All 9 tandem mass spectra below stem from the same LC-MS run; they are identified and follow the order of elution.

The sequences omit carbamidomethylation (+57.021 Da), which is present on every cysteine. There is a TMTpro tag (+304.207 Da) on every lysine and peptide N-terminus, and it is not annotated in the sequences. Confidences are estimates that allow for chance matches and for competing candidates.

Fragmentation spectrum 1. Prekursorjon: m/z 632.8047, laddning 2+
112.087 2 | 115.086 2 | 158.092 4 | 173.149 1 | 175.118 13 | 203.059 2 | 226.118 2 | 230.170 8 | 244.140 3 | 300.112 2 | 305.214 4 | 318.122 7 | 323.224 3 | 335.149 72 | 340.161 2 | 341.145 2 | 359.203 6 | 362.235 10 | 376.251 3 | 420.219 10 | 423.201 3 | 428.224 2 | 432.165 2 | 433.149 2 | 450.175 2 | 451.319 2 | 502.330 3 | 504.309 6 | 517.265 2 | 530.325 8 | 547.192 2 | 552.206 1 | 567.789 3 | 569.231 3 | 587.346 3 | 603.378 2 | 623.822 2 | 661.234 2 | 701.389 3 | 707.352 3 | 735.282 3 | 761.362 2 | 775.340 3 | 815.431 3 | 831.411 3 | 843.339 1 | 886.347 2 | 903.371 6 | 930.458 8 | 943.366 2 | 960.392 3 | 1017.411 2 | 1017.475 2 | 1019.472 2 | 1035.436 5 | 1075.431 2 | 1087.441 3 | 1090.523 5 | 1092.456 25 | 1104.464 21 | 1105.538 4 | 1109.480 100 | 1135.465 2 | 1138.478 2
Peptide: GPAGNNDCR - 0.99
Annotated peaks: 112.087 Imm-R-NH3, 158.092 y(1)-NH3, 175.118 y(1), 226.118 int PAG, 305.214 tag ion, 318.122 y(2)-NH3, 335.149 y(2), 340.161 int PAGN, 362.235 b(1), 432.165 y(3)-H2O, 433.149 y(3)-NH3, 450.175 y(3), 502.330 a(3), 530.325 b(3), 547.192 y(4)-NH3, 569.231 int PAGNND, 587.346 b(4), 661.234 y(5)-NH3, 701.389 b(5), 735.282 y(6), 815.431 b(6), 886.347 y(8)-NH3, 903.371 y(8), 930.458 b(7)

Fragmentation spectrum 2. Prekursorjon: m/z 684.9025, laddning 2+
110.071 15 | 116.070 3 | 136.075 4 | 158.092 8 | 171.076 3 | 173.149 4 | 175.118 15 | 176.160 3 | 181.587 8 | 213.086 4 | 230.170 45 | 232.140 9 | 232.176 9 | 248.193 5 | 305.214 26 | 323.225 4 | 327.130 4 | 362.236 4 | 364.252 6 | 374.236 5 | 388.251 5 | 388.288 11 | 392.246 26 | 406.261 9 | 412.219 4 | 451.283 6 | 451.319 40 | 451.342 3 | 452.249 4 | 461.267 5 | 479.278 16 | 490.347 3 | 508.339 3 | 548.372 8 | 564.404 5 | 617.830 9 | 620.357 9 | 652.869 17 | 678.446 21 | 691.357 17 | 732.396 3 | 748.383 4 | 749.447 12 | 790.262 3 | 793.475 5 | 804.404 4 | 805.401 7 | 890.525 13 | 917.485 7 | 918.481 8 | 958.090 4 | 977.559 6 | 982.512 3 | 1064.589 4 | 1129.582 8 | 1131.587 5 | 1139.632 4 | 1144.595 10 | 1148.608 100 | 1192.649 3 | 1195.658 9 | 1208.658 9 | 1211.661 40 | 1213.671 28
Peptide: SSPDGGLK - 0.99
Annotated peaks: 305.214 tag ion, 327.130 int PDGG, 364.252 a(1), 392.246 b(1), 451.283 a(2), 451.319 y(1), 461.267 b(2)-H2O, 479.278 b(2), 564.404 y(2), 678.446 y(4), 691.357 b(4), 748.383 b(5), 793.475 y(5), 805.401 b(6), 890.525 y(6), 918.481 b(7), 977.559 y(7)

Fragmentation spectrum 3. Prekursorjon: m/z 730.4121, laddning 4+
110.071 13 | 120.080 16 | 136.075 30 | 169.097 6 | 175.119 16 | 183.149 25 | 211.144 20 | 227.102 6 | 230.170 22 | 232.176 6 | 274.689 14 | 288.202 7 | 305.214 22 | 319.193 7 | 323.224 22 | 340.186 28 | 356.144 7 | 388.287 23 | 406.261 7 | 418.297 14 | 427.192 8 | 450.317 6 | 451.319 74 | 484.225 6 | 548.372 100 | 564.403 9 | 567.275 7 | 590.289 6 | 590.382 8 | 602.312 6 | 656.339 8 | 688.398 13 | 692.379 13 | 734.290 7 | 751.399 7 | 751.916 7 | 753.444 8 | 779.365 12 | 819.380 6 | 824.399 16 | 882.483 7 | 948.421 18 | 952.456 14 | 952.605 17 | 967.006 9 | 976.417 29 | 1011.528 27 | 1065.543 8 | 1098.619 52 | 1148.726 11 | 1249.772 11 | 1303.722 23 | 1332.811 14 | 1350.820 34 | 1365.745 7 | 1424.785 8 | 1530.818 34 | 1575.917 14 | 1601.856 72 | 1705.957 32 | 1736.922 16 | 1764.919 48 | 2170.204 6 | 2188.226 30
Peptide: SNCKPSTFAYPAPLEVPK - 0.90
Annotated peaks: 120.080 Imm-F, 136.075 Imm-Y, 169.097 int PA, 183.149 int PL-CO, 211.144 int PL, 274.689 y(2)^2, 305.214 tag ion, 340.186 int PLE, 451.319 y(1), 548.372 y(2), 692.379 b(7)^2, 967.006 b(12)^2, 1098.619 b(4), 1365.745 b(7)-H2O, 1530.818 b(8), 1601.856 b(9), 1705.957 y(13)-H2O, 1736.922 a(10), 1764.919 b(10)

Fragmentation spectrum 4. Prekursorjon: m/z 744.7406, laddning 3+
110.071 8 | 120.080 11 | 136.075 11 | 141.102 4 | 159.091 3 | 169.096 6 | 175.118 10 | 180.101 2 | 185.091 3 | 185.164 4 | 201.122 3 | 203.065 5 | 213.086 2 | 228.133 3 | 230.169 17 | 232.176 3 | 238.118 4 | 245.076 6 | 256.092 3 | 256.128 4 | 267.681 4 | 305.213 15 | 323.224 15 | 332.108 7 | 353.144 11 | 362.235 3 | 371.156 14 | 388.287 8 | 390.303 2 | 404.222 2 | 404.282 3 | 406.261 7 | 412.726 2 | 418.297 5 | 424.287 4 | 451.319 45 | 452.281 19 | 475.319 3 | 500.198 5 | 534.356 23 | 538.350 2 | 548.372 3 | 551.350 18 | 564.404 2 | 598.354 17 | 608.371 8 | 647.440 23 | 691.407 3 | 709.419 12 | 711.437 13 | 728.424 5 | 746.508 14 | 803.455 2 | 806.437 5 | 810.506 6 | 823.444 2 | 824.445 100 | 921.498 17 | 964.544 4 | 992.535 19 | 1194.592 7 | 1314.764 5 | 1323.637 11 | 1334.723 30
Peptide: FVGTDPASDEVVLM[Oxidation]K - 0.99
Annotated peaks: 120.080 Imm-F, 141.102 int PA-CO, 169.096 int PA, 185.091 int DP-CO, 203.065 int SD, 213.086 int DP, 238.118 int PAS-H2O, 245.076 int DE, 256.128 int PAS, 305.213 tag ion, 332.108 int SDE, 371.156 int GTDP, 424.287 a(1), 451.319 y(1), 452.281 b(1), 500.198 int PASDE, 534.356 y(2)-CH4SO, 551.350 b(2), 598.354 y(2), 608.371 b(3), 647.440 y(3)-CH4SO, 691.407 b(4)-H2O, 709.419 b(4), 711.437 y(3), 746.508 y(4)-CH4SO, 806.437 b(5)-H2O, 810.506 y(4), 824.445 b(5), 921.498 b(6), 964.544 a(7), 992.535 b(7), 1194.592 b(9), 1323.637 b(10)

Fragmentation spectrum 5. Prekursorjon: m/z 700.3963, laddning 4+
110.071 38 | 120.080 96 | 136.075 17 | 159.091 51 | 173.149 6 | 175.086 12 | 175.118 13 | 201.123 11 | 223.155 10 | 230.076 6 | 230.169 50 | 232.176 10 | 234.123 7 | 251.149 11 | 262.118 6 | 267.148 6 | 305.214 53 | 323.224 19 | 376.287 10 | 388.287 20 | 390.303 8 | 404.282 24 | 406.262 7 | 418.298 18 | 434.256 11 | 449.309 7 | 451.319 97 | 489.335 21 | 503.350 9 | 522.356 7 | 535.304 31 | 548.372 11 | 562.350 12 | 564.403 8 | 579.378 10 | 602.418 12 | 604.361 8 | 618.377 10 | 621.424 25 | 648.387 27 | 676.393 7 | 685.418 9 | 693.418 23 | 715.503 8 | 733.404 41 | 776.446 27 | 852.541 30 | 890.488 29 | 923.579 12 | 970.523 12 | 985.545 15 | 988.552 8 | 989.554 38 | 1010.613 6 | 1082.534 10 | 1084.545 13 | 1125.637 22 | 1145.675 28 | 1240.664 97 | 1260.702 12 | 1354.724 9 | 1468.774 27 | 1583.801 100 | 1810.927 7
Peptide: ETLQNVWIHLDGPGVMRPK - 0.99
Annotated peaks: 110.071 Imm-H, 159.091 Imm-W, 305.214 tag ion, 406.262 a(1), 434.256 b(1), 451.319 y(1), 535.304 b(2), 548.372 y(2), 648.387 b(3), 776.446 b(4), 890.488 b(5), 989.554 b(6), 1145.675 y(8), 1260.702 y(9)

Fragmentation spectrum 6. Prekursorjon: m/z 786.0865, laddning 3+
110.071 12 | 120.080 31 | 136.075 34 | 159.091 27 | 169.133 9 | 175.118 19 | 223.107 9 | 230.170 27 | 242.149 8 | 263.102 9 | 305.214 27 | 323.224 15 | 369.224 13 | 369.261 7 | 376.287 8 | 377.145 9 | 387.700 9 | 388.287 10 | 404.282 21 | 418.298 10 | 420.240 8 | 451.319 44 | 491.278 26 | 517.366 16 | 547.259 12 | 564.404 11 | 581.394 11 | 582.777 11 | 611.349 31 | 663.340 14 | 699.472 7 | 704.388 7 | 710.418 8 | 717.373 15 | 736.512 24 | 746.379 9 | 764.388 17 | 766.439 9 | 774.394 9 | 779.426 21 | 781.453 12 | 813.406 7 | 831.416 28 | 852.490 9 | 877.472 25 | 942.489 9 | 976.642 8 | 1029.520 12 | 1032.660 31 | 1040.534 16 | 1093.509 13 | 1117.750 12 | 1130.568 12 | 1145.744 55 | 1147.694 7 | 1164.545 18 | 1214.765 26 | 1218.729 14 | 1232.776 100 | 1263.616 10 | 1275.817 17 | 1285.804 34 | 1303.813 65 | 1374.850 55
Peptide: DAPEGGFDAVLQAAVCK - 0.99
Annotated peaks: 120.080 Imm-F, 242.149 int AAV, 305.214 tag ion, 377.145 int GGFD, 420.240 b(1), 451.319 y(1), 491.278 b(2), 611.349 y(2), 710.418 y(3), 717.373 b(4), 774.394 b(5), 781.453 y(4), 813.406 b(6)-H2O, 831.416 b(6), 852.490 y(5), 1093.509 b(8), 1164.545 b(9), 1263.616 b(10)
Looks chimeric with: GWDTLYWTSYTTSTITR/3 at m/z 786.06, with 175.118 y(1), 663.340 b(3), 764.388 b(4), 779.426 y(7), 877.472 b(5), 942.489 y(8), 1029.520 y(9), 1040.534 b(6), 1130.568 y(10)

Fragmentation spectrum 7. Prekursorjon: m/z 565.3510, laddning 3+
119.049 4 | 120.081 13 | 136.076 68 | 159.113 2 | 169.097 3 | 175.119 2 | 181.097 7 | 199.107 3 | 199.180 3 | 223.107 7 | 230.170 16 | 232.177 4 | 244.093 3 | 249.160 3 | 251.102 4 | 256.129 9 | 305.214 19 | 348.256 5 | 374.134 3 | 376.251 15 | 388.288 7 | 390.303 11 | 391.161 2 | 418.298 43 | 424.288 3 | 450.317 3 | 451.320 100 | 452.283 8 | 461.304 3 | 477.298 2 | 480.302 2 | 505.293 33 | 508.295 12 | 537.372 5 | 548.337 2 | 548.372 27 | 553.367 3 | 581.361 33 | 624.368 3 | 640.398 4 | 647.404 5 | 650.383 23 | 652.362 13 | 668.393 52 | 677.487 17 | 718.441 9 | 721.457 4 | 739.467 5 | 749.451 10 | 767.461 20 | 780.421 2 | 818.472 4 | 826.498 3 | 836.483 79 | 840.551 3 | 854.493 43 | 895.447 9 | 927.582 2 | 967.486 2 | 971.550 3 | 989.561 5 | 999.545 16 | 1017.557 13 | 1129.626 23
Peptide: LYSVSYLLK - 0.99
Annotated peaks: 136.076 Imm-Y, 223.107 int YS-CO, 251.102 int YS, 305.214 tag ion, 390.303 a(1), 418.298 b(1), 451.320 y(1), 548.337 y(7)-H2O^2, 553.367 a(2), 581.361 b(2), 640.398 a(3), 650.383 b(3)-H2O, 668.393 b(3), 677.487 y(3), 739.467 a(4), 749.451 b(4)-H2O, 767.461 b(4), 826.498 a(5), 836.483 b(5)-H2O, 840.551 y(4), 854.493 b(5), 927.582 y(5), 989.561 a(6), 999.545 b(6)-H2O, 1017.557 b(6)

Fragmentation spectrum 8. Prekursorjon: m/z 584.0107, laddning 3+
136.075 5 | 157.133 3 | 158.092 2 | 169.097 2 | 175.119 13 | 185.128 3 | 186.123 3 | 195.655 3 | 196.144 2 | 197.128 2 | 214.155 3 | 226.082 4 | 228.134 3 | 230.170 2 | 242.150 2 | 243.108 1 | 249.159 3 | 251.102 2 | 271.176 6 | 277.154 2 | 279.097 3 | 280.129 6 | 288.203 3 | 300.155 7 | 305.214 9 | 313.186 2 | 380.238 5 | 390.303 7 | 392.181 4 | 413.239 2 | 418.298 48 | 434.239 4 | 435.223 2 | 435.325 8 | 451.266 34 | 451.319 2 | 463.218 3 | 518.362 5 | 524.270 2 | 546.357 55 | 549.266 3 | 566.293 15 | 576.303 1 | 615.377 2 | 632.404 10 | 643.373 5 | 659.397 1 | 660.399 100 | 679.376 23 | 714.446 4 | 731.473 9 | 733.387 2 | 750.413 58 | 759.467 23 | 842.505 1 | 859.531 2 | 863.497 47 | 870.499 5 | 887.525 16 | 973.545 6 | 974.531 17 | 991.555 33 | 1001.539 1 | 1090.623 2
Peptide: LQNVQIALDYLR - 0.99
Annotated peaks: 136.075 Imm-Y, 157.133 int IA-CO, 158.092 y(1)-NH3, 175.119 y(1), 185.128 int IA, 214.155 int QI-CO, 228.134 int VQ, 242.150 int QI, 243.108 int QN, 249.159 int YL-CO, 251.102 int DY-CO, 271.176 y(2)-NH3, 277.154 int YL, 279.097 int DY, 288.203 y(2), 300.155 int ALD, 305.214 tag ion, 313.186 int QIA, 390.303 a(1), 392.181 int LDY, 413.239 int IALD, 418.298 b(1), 434.239 y(3)-NH3, 451.266 y(3), 463.218 int ALDY, 518.362 a(2), 546.357 b(2), 549.266 y(4)-NH3, 566.293 y(4), 632.404 a(3), 643.373 b(3)-NH3, 660.399 b(3), 679.376 y(5), 731.473 a(4), 733.387 y(6)-NH3, 750.413 y(6), 759.467 b(4), 859.531 a(5), 863.497 y(7), 870.499 b(5)-NH3, 887.525 b(5), 973.545 y(8)-H2O, 974.531 y(8)-NH3, 991.555 y(8), 1090.623 y(9)

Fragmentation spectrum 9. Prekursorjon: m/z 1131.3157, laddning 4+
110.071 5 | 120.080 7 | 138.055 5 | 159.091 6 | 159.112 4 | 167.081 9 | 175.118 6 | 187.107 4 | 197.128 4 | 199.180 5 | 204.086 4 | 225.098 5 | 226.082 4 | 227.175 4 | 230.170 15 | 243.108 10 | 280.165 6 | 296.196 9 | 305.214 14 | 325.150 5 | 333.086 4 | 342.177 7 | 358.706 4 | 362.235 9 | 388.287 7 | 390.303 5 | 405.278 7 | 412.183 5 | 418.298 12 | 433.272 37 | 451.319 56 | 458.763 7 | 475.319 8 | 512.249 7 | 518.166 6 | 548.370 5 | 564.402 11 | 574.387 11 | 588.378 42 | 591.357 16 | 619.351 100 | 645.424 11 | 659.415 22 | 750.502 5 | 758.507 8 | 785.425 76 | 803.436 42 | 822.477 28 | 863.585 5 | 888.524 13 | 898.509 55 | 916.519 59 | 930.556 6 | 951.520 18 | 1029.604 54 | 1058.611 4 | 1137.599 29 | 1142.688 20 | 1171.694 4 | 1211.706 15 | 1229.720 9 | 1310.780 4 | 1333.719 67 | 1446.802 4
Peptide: GAWPSILLSVQNVIDCGNAGSCEGGNDLPVWEYAHK - 0.90
Annotated peaks: 110.071 Imm-H, 159.091 Imm-W, 159.112 int SV-CO, 187.107 int SV, 197.128 int PV, 199.180 int IL-CO, 227.175 int IL, 243.108 int QN, 305.214 tag ion, 333.086 int DCG, 342.177 int VQN, 362.235 b(1), 405.278 a(2), 433.272 b(2), 451.319 y(1), 512.249 int PVWE, 588.378 y(2), 591.357 a(3), 619.351 b(3), 659.415 y(3), 785.425 b(5)-H2O, 803.436 b(5), 822.477 y(4), 888.524 a(6), 898.509 b(6)-H2O, 916.519 b(6), 951.520 y(5), 1029.604 b(7), 1137.599 y(6), 1142.688 b(8), 1211.706 b(9)-H2O, 1229.720 b(9), 1310.780 b(10)-H2O, 1333.719 y(8), 1446.802 y(9)

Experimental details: The biological material was derived from Mus musculus. Sample conditions: material: chondrocytes; extract: total protein (unenriched); fraction: 03. Peptides were produced with trypsin as the protease. Note that the instrument was Orbitrap Fusion Lumos.